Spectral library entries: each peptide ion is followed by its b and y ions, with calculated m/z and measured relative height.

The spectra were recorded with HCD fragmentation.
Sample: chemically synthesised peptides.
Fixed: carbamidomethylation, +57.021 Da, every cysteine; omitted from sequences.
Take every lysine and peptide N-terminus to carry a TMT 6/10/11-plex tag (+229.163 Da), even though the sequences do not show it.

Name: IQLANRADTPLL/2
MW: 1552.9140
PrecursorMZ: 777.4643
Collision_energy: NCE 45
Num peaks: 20
132.102 10 y1
245.186 160 y2
342.239 140 y3
343.254 709 b1
463.293 150 b6^2
471.313 999 b2
498.811 40 b7^2
556.325 430 b8^2
584.397 509 b3
606.849 10 b9^2
655.434 330 b4
769.477 110 b5
785.452 30 y7
899.495 10 y8
925.578 10 b6
970.532 40 y9
1083.616 20 y10
1111.642 60 b8
1211.674 50 y11
1212.690 30 b9

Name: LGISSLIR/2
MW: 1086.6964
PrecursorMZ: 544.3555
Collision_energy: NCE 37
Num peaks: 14
175.119 999 y1
288.203 50 y2
343.254 270 b1
400.276 180 b2
401.287 40 y3
488.319 50 y4
513.360 200 b3
575.351 140 y5
600.392 190 b4
687.424 799 b5
688.435 240 y6
745.457 619 y7
800.508 829 b6
913.592 300 b7

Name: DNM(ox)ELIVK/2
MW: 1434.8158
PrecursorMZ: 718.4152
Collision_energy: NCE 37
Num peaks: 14
345.197 539 b1
376.276 999 y1
459.240 300 b2
475.344 779 y2
588.428 450 y3
606.275 60 b3
701.512 390 y4
735.318 180 b4
830.555 240 y5
848.402 200 b5
961.486 190 b6
977.590 10 y6
1060.555 130 b7
1091.633 30 y7

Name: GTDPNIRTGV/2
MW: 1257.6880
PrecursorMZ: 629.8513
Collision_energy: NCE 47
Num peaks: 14
118.086 20 y1
175.108 50 y2
276.155 40 y3
287.192 100 b1
388.239 120 b2
432.257 50 y4
492.277 10 b7^2
503.266 999 b3
545.341 40 y5
600.319 70 b4
659.383 10 y6
714.362 250 b5
756.436 649 y7
827.446 20 b6

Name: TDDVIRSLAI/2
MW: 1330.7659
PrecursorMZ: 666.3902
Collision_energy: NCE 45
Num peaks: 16
132.102 80 y1
203.139 100 y2
331.218 80 b1
446.245 230 b2
465.266 130 b6^2
508.782 50 b7^2
559.356 80 y5
561.272 999 b3
565.324 20 b8^2
600.843 30 b9^2
660.340 639 b4
672.440 40 y6
771.509 220 y7
773.424 260 b5
886.536 130 y8
1001.563 30 y9

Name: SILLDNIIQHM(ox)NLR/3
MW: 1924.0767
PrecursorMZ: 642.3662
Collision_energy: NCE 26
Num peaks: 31
175.119 200 y1
288.203 50 y2
317.202 30 b1
343.674 320 y5^2
402.246 140 y3
407.703 130 y6^2
430.286 110 b2
464.245 460 y7^2
520.787 120 y8^2
543.370 410 b3
549.281 290 y4
577.809 669 y9^2
635.322 50 y10^2
656.454 310 b4
686.340 659 y5
688.909 130 b10^2
691.864 20 y11^2
748.406 10 y12^2
762.426 50 b11^2
771.481 739 b5
814.399 729 y6
819.448 50 b12^2
875.990 60 b13^2
885.524 999 b6
927.483 420 y7
998.608 470 b7
1040.567 30 y8
1111.692 140 b8
1154.610 10 y9
1239.751 60 b9
1269.637 10 y10